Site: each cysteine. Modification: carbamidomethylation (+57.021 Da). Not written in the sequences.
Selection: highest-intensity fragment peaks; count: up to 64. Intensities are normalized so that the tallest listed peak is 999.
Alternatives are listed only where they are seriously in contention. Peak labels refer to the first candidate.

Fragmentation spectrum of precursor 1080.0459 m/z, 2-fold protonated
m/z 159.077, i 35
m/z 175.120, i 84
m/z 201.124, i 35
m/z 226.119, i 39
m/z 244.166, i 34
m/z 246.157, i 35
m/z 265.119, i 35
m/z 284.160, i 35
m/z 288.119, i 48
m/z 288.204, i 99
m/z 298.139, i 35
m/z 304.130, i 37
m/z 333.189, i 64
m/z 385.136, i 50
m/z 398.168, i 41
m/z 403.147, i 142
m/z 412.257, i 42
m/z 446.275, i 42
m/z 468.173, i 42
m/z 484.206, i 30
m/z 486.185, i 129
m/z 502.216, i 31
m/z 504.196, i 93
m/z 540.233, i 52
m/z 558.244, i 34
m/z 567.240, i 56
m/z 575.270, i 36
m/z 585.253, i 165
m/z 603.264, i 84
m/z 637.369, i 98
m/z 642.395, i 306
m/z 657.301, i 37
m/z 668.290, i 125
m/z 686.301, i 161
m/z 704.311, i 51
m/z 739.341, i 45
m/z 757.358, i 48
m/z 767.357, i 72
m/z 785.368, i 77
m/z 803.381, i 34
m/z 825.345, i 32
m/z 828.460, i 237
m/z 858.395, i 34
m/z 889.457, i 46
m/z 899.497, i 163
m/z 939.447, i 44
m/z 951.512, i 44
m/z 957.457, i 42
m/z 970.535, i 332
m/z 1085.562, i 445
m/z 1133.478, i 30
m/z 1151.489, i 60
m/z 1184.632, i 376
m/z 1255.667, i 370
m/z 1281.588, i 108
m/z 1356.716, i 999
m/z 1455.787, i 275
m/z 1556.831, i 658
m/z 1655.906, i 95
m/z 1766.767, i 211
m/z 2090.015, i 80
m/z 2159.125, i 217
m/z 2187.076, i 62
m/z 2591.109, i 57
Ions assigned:
mz,ion
175.12,y1 +R
246.16,y2 +A
333.19,y3 +S
446.28,y4 +L
642.40,y6 +PV
828.46,y8 +GE
899.50,y9 +A
970.54,y10 +A
1085.56,y11 +D
1184.63,y12 +V
1255.67,y13 +A
1356.72,y14 +T
1455.79,y15 +V
1556.83,y16 +T
1655.91,y17 +V
159.08,b2 +TG
288.12,b3 +E
403.15,b4 +D
504.20,b5 +T
603.26,b6 +V
704.31,b7 +T
803.38,b8 +V
385.14,b4-H2O
486.19,b5-H2O
585.25,b6-H2O
686.30,b7-H2O
785.37,b8-H2O
957.46,b10-H2O
575.27,a6
201.12,int TV
Plausible peptides:
1. TGEDTVTVTAVDAAGEPVLSAR: almost certain
Modified residues: none
Elemental formula: C90H151N25O36
Backbone bonds with an ion: 18 of 21
From protein: Phenolphthiocerol synthesis polyketide synthase type I Pks15/1 (SRIMR7_01755, A0ABY3YSW9)
Residues: 3184-3205
Observed mass: 2158.077 Da

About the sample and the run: The material is from Streptomyces rimosus subsp. rimosus. Experimental condition: material: cells. Proteins were digested with trypsin. The measurements were made on Q Exactive HF. The peak lists were processed by MaxQuant, which moves fragments of known charge to their 1+ m/z.